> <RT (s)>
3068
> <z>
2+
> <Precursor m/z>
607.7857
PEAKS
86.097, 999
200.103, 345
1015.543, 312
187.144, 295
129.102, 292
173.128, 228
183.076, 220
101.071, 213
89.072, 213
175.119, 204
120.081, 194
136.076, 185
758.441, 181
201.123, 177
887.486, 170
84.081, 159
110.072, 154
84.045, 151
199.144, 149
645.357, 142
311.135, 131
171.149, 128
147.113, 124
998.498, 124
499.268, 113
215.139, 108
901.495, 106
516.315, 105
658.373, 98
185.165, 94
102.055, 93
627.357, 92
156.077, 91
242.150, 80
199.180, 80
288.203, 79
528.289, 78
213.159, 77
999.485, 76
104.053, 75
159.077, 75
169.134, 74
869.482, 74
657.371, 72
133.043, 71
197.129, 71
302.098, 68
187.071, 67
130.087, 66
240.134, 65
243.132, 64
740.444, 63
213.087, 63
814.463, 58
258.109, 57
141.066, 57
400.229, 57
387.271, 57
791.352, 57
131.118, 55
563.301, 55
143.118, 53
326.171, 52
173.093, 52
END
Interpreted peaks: [(175.119, "y1 +R"), (791.352, "y7"), (183.076, "b2 +(-17.03)-QA"), (311.135, "b3 +Q"), (84.045, "a1"), (302.098, "internal-DDA"), (86.097, "imm L/I"), (101.071, "imm Q"), (102.055, "imm E")]
Candidate: (-17.03)-QAQLSDDAEVR
Estimated confidence: 0.90
Modifications: cyclisation to pyroglutamate on the N-terminus; Bonds covered: 4 of 10; From protein: protein geranylgeranyltransferase type II (GL50803_0017082, A8BV59); Observed mass: 1213.557 Da; Order taken from the database: Q1-A2, S5-V10

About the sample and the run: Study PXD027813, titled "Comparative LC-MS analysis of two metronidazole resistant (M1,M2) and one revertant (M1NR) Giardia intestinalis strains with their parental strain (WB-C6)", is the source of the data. The sample was sourced from Giardia lamblia ATCC 50803. Sample conditions: material: trophozoite cells; medium: TYI-S-33; strain: WB-C6; genotype: parental, metronidazole sensitive. The digestion used trypsin. For these measurements the instrument was Q Exactive Plus and fragmentation was done by HCD.